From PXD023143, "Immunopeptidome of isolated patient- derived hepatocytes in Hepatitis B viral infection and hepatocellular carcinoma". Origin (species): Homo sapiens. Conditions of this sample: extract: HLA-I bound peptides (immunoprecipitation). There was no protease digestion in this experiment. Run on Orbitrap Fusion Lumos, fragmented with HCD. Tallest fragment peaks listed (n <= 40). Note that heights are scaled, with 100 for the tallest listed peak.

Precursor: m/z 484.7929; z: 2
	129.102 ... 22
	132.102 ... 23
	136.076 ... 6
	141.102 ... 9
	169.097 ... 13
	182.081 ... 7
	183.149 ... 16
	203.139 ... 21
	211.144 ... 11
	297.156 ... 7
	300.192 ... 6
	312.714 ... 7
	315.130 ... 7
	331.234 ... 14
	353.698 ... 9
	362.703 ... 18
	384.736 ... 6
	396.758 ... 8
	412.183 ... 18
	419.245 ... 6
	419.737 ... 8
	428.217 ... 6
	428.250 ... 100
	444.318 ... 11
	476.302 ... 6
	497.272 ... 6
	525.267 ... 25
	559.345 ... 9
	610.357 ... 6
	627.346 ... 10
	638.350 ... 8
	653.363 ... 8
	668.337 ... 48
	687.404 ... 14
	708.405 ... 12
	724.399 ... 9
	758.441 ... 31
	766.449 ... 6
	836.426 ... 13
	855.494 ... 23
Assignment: LPAQDIKAL
Confidence in the match: 0.99
Modifications: none; Formula: C44H77N11O13; Calculated mass: 967.5702 Da; Error: +1.0 ppm; Intensity explained: 68%; Bonds covered: 8 of 8; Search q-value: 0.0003; Taxon: Homo sapiens; Stretches of unproven order: none
Interpreted peaks: y1 (132.10); int PA-CO (141.10); int PA (169.10); a2 (183.15); y2 (203.14); b2 (211.14); int PAQ (297.16); int AQD (315.13); y3 (331.23); int PAQD (412.18); b8++ (419.25); y8-NH3++ (419.74); int AQDI (428.22); y8++ (428.25); y4 (444.32); a5 (497.27); b5 (525.27); y5 (559.35); a6 (610.36); b6 (638.35); int PAQDIK (653.36); y6 (687.40); y7 (758.44); b7 (766.45); y8 (855.49)